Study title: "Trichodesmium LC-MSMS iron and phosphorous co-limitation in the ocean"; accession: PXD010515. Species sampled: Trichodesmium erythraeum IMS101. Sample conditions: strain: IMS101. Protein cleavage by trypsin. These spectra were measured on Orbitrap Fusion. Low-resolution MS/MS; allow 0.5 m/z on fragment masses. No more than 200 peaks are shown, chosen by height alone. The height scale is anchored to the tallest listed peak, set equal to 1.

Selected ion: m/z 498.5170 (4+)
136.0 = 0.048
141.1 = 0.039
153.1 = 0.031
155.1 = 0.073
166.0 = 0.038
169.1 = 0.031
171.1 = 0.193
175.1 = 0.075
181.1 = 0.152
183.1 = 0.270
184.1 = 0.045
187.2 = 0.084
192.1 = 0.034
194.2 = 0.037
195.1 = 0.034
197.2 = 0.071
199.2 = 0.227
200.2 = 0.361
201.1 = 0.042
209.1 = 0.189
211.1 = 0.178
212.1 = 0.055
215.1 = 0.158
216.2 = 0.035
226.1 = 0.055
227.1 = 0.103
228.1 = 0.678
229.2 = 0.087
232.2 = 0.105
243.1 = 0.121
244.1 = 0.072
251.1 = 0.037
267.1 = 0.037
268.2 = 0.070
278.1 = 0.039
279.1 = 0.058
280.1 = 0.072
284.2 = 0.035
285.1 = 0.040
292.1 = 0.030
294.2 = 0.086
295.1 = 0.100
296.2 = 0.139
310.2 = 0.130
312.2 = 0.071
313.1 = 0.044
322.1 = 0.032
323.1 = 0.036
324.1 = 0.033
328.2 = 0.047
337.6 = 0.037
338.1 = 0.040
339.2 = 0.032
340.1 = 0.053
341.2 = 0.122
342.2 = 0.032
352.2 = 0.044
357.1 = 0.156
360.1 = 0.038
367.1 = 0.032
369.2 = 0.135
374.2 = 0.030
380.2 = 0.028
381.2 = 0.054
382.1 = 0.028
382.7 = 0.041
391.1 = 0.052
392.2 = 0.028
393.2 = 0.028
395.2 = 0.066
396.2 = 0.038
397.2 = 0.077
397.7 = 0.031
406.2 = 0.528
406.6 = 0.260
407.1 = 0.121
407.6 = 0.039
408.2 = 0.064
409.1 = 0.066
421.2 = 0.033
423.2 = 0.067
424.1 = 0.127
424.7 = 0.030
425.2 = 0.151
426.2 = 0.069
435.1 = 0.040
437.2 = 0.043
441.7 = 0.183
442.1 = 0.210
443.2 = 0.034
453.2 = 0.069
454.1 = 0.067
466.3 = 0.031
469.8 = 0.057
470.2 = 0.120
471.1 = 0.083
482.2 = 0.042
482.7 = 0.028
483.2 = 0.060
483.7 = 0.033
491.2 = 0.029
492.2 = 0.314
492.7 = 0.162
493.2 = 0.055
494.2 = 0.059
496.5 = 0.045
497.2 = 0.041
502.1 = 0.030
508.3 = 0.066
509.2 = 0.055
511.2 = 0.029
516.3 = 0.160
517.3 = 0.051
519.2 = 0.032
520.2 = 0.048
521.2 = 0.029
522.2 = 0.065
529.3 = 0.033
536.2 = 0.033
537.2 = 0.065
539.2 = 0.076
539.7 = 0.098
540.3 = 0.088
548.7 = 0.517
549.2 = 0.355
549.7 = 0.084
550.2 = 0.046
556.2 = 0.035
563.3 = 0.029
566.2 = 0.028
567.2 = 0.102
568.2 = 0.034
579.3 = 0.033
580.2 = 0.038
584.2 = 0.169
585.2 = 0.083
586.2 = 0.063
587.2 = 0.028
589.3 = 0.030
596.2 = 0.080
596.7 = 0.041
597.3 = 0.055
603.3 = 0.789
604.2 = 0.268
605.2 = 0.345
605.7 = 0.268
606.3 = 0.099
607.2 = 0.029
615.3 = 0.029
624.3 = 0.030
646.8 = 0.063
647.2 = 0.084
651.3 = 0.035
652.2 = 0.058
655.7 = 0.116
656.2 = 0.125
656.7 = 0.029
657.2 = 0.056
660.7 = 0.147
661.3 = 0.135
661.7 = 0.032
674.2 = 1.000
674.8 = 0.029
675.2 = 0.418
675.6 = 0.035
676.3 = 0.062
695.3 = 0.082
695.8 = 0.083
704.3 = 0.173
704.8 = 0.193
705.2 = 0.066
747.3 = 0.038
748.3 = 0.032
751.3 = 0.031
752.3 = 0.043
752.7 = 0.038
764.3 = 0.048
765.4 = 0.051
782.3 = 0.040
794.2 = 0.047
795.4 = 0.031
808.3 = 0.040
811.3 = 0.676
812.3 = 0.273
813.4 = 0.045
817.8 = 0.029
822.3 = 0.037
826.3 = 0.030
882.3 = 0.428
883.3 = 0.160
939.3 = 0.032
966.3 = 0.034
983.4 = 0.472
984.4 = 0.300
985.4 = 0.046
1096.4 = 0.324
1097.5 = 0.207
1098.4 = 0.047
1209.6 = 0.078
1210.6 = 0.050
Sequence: LNIENPTILTAHASFHGR
Confidence: 99%
PTMs: none; Chemical formula: C88H139N27O26; Monoisotopic mass: 1990.0385 Da; Precursor error: +0.2 ppm; Matched intensity: 45%; Bonds covered: 16 of 17; Species: Trichodesmium erythraeum; Order not fixed by the main ion series: L1-N2
Marked peaks:
- y1, 175.1
- a2, 200.2
- b2, 228.1
- y2, 232.2
- b3, 341.2
- y3, 369.2
- y7++, 406.2
- y8++, 441.7
- b4, 470.2
- y9++, 492.2
- y4, 516.3
- y4 iso1, 517.3
- y10++, 548.7
- b5-NH3, 567.2
- b5-NH3 iso1, 568.2
- b5, 584.2
- y5, 603.3
- y5 iso1, 604.2
- y11++, 605.2
- y12++, 655.7
- y6, 674.2
- b13++ or y13-H2O++, 695.3
- y13++, 704.8
- b7, 782.3
- y7, 811.3
- y7 iso1, 812.3
- y8, 882.3
- y8 iso1, 883.3
- y9, 983.4
- y9 iso1, 984.4
- y10, 1096.4
- y10 iso1, 1097.5
- y11, 1209.6
- y11 iso1, 1210.6